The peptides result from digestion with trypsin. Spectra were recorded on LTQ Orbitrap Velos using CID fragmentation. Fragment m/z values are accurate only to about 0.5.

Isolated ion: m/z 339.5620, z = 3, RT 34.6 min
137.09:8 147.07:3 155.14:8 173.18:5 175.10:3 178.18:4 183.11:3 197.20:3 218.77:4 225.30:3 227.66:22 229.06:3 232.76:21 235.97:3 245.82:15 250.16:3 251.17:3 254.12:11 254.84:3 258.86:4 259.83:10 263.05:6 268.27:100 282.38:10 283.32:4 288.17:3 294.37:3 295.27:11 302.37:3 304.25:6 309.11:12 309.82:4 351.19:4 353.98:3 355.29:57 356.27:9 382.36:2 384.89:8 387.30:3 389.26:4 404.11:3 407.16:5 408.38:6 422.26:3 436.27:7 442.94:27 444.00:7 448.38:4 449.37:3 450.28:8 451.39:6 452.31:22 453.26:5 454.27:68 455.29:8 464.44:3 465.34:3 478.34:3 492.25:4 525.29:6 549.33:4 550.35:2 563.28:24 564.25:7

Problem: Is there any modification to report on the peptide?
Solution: Affirmative: a heavy SILAC label on K2 and a heavy SILAC label on K9.

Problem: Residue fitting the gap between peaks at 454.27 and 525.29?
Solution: Gap of 71.02 observed, consistent with residue mass 71.04 for alanine (A).

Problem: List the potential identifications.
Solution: IK(+8)EIAVTVK(+8) [high, 99%]

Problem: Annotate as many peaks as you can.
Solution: 137.09: y1-H2O; 155.14: y1; 227.66: y4++; 250.16: b2; 254.12: y2; 282.38: b5++; 351.19: a3; 355.29: y3; 356.27: y3 13C; 452.31: y8++; 454.27: y4; 455.29: y4 13C; 492.25: b4; 525.29: y5; 563.28: b5; 564.25: b5 13C

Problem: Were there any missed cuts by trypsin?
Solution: Zero missed sites.